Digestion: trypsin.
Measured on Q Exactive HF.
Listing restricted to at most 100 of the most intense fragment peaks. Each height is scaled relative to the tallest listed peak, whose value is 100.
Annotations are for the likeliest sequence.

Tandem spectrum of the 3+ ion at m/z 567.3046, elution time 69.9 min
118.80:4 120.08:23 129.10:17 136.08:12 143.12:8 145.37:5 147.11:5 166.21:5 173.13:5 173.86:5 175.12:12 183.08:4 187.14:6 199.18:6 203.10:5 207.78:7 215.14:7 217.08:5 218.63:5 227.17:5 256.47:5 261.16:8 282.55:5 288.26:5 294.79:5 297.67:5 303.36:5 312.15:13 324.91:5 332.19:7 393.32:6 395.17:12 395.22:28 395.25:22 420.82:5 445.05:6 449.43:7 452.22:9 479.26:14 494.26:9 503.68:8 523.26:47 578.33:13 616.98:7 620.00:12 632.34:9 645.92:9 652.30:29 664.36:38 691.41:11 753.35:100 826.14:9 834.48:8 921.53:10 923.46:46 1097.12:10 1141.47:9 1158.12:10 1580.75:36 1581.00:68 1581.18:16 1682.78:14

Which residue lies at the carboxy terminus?
R, that is, arginine.

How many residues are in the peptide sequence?
Peptide length = 16 residues.

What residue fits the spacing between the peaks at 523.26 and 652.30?
The residue matching the gap of 129.04 is glutamate (E), residue mass 129.04.

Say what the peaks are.
- 175.12: y1 +R
- 452.22: y3 +YN
- 523.26: y4 +A
- 652.30: y5 +E
- 753.35: y6 +T
- 923.46: y8 +GI
- 664.36: b7
- 834.48: b9 +LG
- 143.12: a2
- 494.26: internal PPDAI
- 136.08: Imm-Y

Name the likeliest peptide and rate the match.
LGPPDAILGITEAYNR [firm, 99%]

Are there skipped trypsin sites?
Zero missed sites.

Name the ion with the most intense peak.
The annotation at m/z 753.35 is y6, which stands for the last 6 residues (TEAYNR), charge 1+.

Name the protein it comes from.
Aspartate aminotransferase (A0A3Q0KGY5), residues 24 to 39; the same sequence is also encoded elsewhere (other genes: 2).